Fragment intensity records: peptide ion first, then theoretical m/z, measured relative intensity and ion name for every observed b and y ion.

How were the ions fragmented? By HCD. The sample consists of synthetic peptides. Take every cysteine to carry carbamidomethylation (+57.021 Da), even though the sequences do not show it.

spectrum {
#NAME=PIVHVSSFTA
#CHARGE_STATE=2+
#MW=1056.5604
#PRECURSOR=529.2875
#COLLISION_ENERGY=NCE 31
peak,peak_mz,Relative,assignment
1,191.103,999,y2
2,211.144,250,b2
3,273.674,60,b5++
4,310.213,130,b3
5,317.190,140,b6++
6,360.706,230,b7++
7,434.240,80,b8++
8,447.271,370,b4
9,484.764,120,b9++
10,546.340,320,b5
11,633.372,210,b6
12,720.404,450,b7
13,847.431,60,y8
14,867.472,410,b8
15,968.520,50,b9
}

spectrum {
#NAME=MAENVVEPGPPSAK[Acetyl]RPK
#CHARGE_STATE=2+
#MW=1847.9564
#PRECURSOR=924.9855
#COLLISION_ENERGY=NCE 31
peak,peak_mz,Relative,assignment
1,203.085,20,b2
2,400.267,20,y3
3,446.170,90,b4
4,461.777,30,y8++
5,538.814,100,y10++
6,545.239,130,b5
7,644.307,30,b6
8,773.350,30,b7
9,922.547,70,y8
10,979.568,30,y9
11,1076.621,999,y10
12,1205.664,280,y11
13,1304.732,230,y12
14,1403.801,20,y13
}

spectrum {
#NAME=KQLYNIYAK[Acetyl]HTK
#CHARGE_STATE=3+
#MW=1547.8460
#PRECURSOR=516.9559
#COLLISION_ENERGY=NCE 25
peak,peak_mz,Relative,assignment
1,147.113,50,y1
2,248.160,130,y2
3,257.161,20,b2
4,278.166,30,y4++
5,313.685,110,y5++
6,324.179,130,b5++
7,370.245,70,b3
8,380.721,70,b6++
9,385.219,130,y3
10,395.216,390,y6++
11,451.758,100,y7++
12,462.253,40,b7++
13,508.780,70,y8++
14,533.308,110,b4
15,555.325,280,y4
16,590.311,80,y9++
17,626.362,999,y5
18,646.854,210,y10++
19,647.351,899,b5
20,651.354,100,b10++
21,701.878,160,b11++
22,710.883,360,y11++
23,760.435,629,b6
24,789.425,979,y6
25,902.509,60,y7
26,923.499,60,b7
27,1016.552,30,y8
28,1164.641,20,b9
29,1179.616,20,y9
}

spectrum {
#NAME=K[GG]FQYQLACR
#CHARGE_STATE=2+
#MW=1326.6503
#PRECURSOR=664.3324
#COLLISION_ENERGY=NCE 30
peak,peak_mz,Relative,assignment
1,175.119,110,y1
2,335.150,170,y2
3,390.214,240,b2
4,406.187,340,y3
5,518.272,290,b3
6,519.271,350,y4
7,543.263,10,y8++
8,647.329,380,y5
9,681.336,80,b4
10,809.394,60,b5
11,810.393,749,y6
12,922.478,70,b6
13,938.451,999,y7
14,993.515,30,b7
15,1085.520,360,y8
}

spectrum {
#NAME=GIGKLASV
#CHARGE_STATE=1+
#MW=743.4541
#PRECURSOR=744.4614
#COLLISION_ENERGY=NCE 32
peak,peak_mz,Relative,assignment
1,171.113,130,b2
2,205.118,60,y2
3,228.134,50,b3
4,356.229,300,b4
5,389.239,20,y4
6,469.313,999,b5
7,517.334,120,y5
8,540.350,749,b6
9,574.356,230,y6
10,627.382,280,b7
}

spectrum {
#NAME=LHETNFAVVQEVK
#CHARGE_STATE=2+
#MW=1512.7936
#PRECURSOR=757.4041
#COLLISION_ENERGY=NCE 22
peak,peak_mz,Relative,assignment
1,147.113,70,y1
2,246.181,120,y2
3,251.150,879,b2
4,375.224,60,y3
5,380.193,340,b3
6,481.241,100,b4
7,503.282,140,y4
8,506.267,30,b9++
9,570.296,20,b10++
10,595.283,90,b5
11,602.351,170,y5
12,634.817,90,b11++
13,684.351,70,b12++
14,700.862,759,y12++
15,742.352,140,b6
16,772.456,210,y7
17,813.389,70,b7
18,912.457,210,b8
19,919.525,120,y8
20,1011.526,150,b9
21,1033.568,140,y9
22,1134.615,450,y10
23,1139.584,70,b10
24,1263.658,999,y11
25,1268.627,100,b11
26,1367.695,100,b12
}

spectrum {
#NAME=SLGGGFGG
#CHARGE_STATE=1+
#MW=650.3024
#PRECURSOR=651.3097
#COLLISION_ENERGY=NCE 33
peak,peak_mz,Relative,assignment
1,133.061,190,y2
2,201.123,939,b2
3,258.145,150,b3
4,280.129,999,y3
5,315.166,100,b4
6,337.151,869,y4
7,372.188,400,b5
8,394.172,190,y5
9,451.194,629,y6
10,519.256,170,b6
11,564.278,100,y7
12,576.278,80,b7
}

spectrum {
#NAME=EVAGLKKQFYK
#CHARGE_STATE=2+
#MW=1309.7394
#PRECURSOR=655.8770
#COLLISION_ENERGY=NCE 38
peak,peak_mz,Relative,assignment
1,147.113,999,y1
2,229.118,599,b2
3,310.176,579,y2
4,357.177,210,b4
5,421.250,200,y6++
6,457.245,290,y3
7,506.303,160,y8++
8,541.821,350,y9++
9,585.303,490,y4
10,713.398,639,y5
11,841.493,430,y6
12,954.577,160,y7
13,1011.599,220,y8
14,1082.636,370,y9
}

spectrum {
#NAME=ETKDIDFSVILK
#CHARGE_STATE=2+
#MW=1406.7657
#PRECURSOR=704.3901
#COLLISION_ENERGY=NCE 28
peak,peak_mz,Relative,assignment
1,147.113,423,y1
2,231.098,77,b2
3,260.197,653,y2
4,359.193,77,b3
5,373.281,307,y3
6,472.349,77,y4
7,474.219,192,b4
8,559.381,154,y5
9,587.304,154,b5
10,589.345,999,y10++
11,639.869,615,y11++
12,702.330,154,b6
13,706.450,461,y6
14,821.477,692,y7
15,934.561,384,y8
16,936.431,77,b8
17,1035.499,154,b9
18,1049.588,768,y9
19,1148.583,115,b10
20,1177.683,115,y10
21,1261.667,77,b11
}

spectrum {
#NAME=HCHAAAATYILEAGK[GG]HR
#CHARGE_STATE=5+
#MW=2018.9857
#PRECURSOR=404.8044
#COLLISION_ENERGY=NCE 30
peak,peak_mz,Relative,assignment
1,175.119,300,y1
2,218.082,50,b3++
3,253.600,240,b4++
4,274.122,30,b8+++
5,277.662,90,y3++
6,289.119,629,b5++
7,298.097,90,b2
8,306.172,180,y4++
9,312.178,340,y2
10,324.637,969,b6++
11,341.691,519,y5++
12,360.156,629,b7++
13,406.212,380,y6++
14,410.680,410,b8++
15,435.156,120,b3
16,462.754,879,y7++
17,492.211,70,b9++
18,506.193,140,b4
19,519.296,120,y8++
20,554.316,110,y3
21,577.230,210,b5
22,600.828,30,y9++
23,611.337,559,y4
24,648.267,210,b6
25,682.374,999,y5
26,719.304,250,b7
27,811.417,539,y6
28,820.352,210,b8
29,924.501,120,y7
30,983.415,40,b9
}

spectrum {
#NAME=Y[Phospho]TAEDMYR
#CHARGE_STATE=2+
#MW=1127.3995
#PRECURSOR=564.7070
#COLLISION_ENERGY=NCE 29
peak,peak_mz,Relative,assignment
1,175.119,120,y1
2,338.182,100,y2
3,345.085,130,b2
4,416.122,20,b3
5,443.192,20,y7++
6,469.223,170,y3
7,584.250,350,y4
8,713.292,460,y5
9,784.329,999,y6
10,885.377,190,y7
}

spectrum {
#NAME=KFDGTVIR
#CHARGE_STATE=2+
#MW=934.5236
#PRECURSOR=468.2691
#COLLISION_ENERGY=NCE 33
peak,peak_mz,Relative,assignment
1,175.119,210,y1
2,276.171,40,b2
3,288.203,30,y2
4,387.271,30,y3
5,391.198,30,b3
6,488.319,30,y4
7,545.341,659,y5
8,648.335,20,b6
9,660.367,829,y6
10,807.436,999,y7
}

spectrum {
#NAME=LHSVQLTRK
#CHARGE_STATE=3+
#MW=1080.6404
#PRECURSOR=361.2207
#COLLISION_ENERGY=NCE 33
peak,peak_mz,Relative,assignment
1,147.113,999,y1
2,251.150,769,b2
3,259.176,60,y4++
4,303.214,110,y2
5,338.182,280,b3
6,404.262,749,y3
7,416.256,70,y7++
8,437.251,120,b4
9,484.785,110,y8++
10,517.346,599,y4
11,565.309,90,b5
12,645.404,360,y5
13,744.473,130,y6
14,831.505,130,y7
}

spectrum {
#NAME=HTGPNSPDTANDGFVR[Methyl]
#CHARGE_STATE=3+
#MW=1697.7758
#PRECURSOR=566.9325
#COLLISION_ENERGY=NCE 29
peak,peak_mz,Relative,assignment
1,189.135,140,y1
2,239.114,110,b2
3,288.203,90,y2
4,297.635,60,b6++
5,435.271,90,y3
6,454.199,170,b9++
7,489.717,10,b10++
8,492.293,529,y4
9,507.231,240,b5
10,553.267,270,y10++
11,594.263,609,b6
12,596.783,40,y11++
13,604.252,20,b12++
14,607.320,450,y5
15,721.363,999,y6
16,792.400,300,y7
17,806.343,300,b8
18,893.448,200,y8
19,907.390,160,b9
20,978.428,150,b10
21,1008.474,140,y9
22,1105.527,90,y10
}